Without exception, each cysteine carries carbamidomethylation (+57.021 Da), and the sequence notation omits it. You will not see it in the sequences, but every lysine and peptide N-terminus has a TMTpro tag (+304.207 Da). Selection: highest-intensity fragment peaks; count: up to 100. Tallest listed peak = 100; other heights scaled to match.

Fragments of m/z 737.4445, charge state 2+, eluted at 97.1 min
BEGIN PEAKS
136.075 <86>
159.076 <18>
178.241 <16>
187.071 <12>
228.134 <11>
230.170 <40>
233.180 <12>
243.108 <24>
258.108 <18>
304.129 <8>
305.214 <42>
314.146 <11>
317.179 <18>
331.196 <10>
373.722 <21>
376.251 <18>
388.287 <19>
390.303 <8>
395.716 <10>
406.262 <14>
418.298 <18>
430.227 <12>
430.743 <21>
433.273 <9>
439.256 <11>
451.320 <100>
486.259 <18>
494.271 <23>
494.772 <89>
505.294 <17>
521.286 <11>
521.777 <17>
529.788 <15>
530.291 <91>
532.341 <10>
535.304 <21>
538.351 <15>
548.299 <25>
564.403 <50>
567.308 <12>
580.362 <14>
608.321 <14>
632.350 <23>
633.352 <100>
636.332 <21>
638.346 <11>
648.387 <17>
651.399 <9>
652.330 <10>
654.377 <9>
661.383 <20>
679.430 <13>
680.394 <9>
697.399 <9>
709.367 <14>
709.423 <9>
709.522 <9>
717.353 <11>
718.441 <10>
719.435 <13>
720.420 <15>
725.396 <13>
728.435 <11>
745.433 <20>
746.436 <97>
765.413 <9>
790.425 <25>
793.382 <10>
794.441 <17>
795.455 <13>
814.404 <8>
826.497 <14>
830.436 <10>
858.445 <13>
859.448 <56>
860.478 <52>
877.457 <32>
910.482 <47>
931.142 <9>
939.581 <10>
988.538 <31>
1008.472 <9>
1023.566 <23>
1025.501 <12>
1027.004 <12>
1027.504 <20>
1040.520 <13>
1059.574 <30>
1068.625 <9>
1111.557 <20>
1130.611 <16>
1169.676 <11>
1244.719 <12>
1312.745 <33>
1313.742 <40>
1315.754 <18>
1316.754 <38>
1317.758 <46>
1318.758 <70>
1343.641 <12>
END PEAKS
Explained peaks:
mz,ion
451.32,y1
564.40,y2
679.43,y3
826.50,y4
939.58,y5
1068.63,y6
406.26,b1
535.30,b2
648.39,b3
795.46,b4
910.48,b5
1023.57,b6
728.44,precursor-H2O++
305.21,intact tag
Interpretation: TELFDLK [90%]
Modified residues: only the fixed ones
Monoisotopic mass: 1472.8736 Da
Mass error: +0.6 ppm
Matched intensity: 17%
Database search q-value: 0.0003
Source protein: Homeobox protein cut-like 1 (CUX1, P39880)
Location: 209-215
Organism: Homo sapiens
Precursor neutral mass: 1472.874 Da
Order taken from the database: none

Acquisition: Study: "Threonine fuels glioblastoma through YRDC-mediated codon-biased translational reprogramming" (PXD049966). Taxon: Homo sapiens. The protease here was trypsin. MS/MS on Orbitrap Fusion Lumos, fragmentation by HCD.